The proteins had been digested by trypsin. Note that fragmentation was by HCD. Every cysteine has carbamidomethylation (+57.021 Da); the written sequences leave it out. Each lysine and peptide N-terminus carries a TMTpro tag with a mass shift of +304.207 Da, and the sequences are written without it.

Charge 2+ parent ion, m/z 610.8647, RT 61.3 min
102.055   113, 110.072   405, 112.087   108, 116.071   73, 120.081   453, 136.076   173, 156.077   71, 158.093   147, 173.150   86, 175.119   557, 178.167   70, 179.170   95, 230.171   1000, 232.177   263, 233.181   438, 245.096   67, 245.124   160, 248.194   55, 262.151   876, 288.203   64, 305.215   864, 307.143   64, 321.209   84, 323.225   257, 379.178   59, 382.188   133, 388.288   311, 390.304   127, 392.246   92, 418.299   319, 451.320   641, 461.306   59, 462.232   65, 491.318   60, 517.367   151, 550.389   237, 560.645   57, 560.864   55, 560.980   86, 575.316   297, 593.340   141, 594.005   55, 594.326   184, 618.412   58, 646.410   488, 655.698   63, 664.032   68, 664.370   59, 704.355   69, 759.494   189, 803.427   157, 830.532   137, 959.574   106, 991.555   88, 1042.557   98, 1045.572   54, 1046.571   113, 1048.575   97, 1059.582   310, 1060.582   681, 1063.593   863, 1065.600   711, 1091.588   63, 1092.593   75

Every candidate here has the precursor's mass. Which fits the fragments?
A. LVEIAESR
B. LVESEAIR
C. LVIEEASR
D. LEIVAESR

A, which is LVEIAESR.

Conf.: 0.99
Peak annotations:
mz,ion
175.12,y1
262.15,y2
462.23,y4
575.32,y5
704.36,y6
803.43,y7
418.30,b1
517.37,b2
646.41,b3
759.49,b4
830.53,b5
959.57,b6
158.09,y1-NH3
245.12,y2-NH3
390.30,a1
618.41,a3
102.06,immonium E
112.09,immonium R-NH3
305.22,intact tag